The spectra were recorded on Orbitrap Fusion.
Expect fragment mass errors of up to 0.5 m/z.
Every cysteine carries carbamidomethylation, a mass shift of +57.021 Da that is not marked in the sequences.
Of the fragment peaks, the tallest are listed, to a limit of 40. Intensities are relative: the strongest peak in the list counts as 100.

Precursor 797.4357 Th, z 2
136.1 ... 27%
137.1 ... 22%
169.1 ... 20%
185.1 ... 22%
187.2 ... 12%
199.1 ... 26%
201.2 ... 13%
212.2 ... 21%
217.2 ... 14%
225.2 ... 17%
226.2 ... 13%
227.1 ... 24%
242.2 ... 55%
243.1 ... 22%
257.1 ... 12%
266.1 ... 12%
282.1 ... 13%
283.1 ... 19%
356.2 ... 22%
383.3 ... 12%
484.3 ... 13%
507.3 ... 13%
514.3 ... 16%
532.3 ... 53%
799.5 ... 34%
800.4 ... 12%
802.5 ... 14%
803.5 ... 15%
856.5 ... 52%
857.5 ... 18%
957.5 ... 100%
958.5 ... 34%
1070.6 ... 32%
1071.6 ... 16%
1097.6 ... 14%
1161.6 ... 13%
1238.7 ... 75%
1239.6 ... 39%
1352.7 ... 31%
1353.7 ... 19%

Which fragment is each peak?
y_1 at 185.1 | y_4 at 532.3 | y_7 at 799.5 | y_8 at 856.5 | y_9 at 957.5 | y_10 at 1070.6 | y_12 at 1238.7 | y_13 at 1352.7 | b_2 at 242.2 | b_3 at 356.2 | y_4-H2O at 514.3 | b_2-NH3 at 225.2 | b_5-NH3 at 507.3 | imm Y at 136.1 | y_7 iso1 at 800.4 | y_8 iso1 at 857.5 | y_9 iso1 at 958.5 | y_10 iso1 at 1071.6 | y_12 iso1 at 1239.6 | y_13 iso1 at 1353.7

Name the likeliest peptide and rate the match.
{"LQNPAITGPAVPYSR[+10.0083]": "99%"}

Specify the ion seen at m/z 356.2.
The ion b_3 gives the peak at m/z 356.2; it corresponds to the first 3 residues (LQN), charge 1+.

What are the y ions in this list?
y1, y4, y7, y8, y9, y10, y12 and y13.

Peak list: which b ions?
b2 and b3.

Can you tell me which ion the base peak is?
m/z 957.5 is due to y_9, that is, the last 9 residues (TGPAVPYSR), charge 1+.